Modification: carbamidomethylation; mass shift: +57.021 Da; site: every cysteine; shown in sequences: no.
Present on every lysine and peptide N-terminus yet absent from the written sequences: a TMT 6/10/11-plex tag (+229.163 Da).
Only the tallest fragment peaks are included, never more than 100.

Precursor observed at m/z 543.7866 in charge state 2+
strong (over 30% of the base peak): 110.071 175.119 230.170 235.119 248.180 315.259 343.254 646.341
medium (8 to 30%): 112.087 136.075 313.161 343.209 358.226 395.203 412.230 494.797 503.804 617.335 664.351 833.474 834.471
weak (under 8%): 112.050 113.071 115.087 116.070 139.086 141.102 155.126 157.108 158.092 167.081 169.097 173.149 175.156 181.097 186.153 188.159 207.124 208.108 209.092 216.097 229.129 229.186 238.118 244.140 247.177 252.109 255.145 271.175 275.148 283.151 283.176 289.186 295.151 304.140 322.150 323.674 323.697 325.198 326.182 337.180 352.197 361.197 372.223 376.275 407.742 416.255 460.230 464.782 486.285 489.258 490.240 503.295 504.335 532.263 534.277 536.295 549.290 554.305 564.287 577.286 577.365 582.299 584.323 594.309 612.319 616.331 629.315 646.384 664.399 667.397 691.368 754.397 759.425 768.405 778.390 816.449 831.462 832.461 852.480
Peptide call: IPHS(+79.97)PAR
Confidence in the match: 99%
PTMs: phosphorylation on S4
Elemental formula: C42[13C]4H77N13[15N]O14P
Monoisotopic mass: 1085.5586 Da
Precursor mass error: +0.1 ppm
Bonds covered: 4 of 6
Protein: Liprin-alpha-1 (PPFIA1, Q13136)
Protein's organism: Homo sapiens
Precursor neutral mass: 1085.559 Da
Order taken from the database: P2-H3, P5-A6
Assignments: y1 +R = 175.12, y3 +PA = 343.21, b1 +I = 343.25, b3 +PH = 577.37, y1-H2O = 157.11, y1-NH3 = 158.09, y2-NH3 = 229.13, y3-H2O = 325.20, y3-NH3 = 326.18, y4-H3PO4 = 412.23, y5-H3PO4 = 549.29, y5-H3PO4^2 = 275.15, y6-H3PO4 = 646.34, y6-H3PO4^2 = 323.67, b4-H3PO4 = 646.38, b4-H3PO4^2 = 323.70, b5-H3PO4^2 = 372.22, b6-H3PO4^2 = 407.74, a1 = 315.26, prec-H3PO4^2 = 494.80, Imm-H = 110.07, Imm-R-NH3 = 112.09, tag ion = 230.17

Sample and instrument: The sample was taken from Homo sapiens. The digestion used trypsin. Acquisition was done on Q Exactive.